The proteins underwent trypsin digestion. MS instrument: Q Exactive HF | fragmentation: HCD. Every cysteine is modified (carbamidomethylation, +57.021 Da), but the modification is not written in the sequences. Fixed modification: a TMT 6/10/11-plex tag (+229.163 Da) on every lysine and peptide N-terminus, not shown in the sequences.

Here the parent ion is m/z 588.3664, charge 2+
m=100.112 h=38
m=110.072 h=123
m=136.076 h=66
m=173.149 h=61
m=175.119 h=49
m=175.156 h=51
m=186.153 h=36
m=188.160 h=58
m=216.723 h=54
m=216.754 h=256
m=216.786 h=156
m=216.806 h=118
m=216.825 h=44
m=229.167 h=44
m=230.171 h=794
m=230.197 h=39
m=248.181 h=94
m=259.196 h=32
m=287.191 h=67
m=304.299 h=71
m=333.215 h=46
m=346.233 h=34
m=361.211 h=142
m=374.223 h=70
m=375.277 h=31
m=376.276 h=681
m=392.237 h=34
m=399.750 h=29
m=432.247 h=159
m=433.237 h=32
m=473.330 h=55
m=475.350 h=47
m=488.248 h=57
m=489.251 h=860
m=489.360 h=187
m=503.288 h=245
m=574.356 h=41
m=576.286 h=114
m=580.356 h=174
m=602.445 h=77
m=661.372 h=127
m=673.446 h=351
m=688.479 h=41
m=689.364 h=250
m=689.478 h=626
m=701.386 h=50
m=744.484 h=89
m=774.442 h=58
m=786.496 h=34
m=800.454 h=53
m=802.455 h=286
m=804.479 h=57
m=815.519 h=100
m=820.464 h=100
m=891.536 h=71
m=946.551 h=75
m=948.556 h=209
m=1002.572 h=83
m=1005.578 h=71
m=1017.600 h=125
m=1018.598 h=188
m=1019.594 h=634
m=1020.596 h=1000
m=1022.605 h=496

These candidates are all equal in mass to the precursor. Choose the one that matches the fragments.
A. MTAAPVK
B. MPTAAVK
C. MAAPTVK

C: MAAPTVK. For the b and y ions, the match counts are 6 for A, 6 for B and 9 for C.

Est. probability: 99%
Ions assigned: 230.171 (tag ion), 333.215 (a1), 361.211 (b1), 376.276 (y1), 399.750 (y6-NH3++), 432.247 (b2), 503.288 (b3), 673.446 (y4), 701.386 (b5), 744.484 (y5), 800.454 (b6), 815.519 (y6)